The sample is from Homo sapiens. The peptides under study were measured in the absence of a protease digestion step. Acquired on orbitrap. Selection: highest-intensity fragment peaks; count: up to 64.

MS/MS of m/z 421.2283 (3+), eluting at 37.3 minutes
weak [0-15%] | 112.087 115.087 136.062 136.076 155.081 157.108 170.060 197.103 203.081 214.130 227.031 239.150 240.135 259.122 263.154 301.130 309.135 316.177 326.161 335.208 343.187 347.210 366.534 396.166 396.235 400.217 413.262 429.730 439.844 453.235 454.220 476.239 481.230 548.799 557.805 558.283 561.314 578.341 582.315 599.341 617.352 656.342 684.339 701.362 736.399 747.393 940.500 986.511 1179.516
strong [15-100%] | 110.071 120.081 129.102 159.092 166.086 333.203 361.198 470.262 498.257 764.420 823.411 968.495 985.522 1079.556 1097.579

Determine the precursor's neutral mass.
The calculation (m/z − 1.00728) × 3 returns 1260.663 Da.

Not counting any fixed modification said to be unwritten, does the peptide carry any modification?
No modifications to list.

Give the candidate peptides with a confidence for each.
RGFHWRQKF
Certainty: very strong, 99%

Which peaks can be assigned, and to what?
110.071,immonium H
112.087,immonium R-NH3
120.081,immonium F
159.092,immonium W
166.086,y1
197.103,b2-NH3
214.130,b2
333.203,a3
343.187,b3-H2O
361.198,b3
413.262,internal RQK
470.262,a4
476.239,b7-NH3++
481.230,b4-NH3
498.257,b4
548.799,b8++
561.314,y4-NH3
578.341,y4
599.341,internal WRQK
656.342,a5
684.339,b5
747.393,y5-NH3
764.420,y5
823.411,b6-NH3
940.500,a7
968.495,b7
1079.556,b8-NH3

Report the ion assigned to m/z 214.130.
mz=214.130; ion=b2; description=the first 2 residues (RG), charge 1+

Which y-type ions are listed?
y1, y4 and y5.

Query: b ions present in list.
b2, b3, b4, b5, b7 and b8.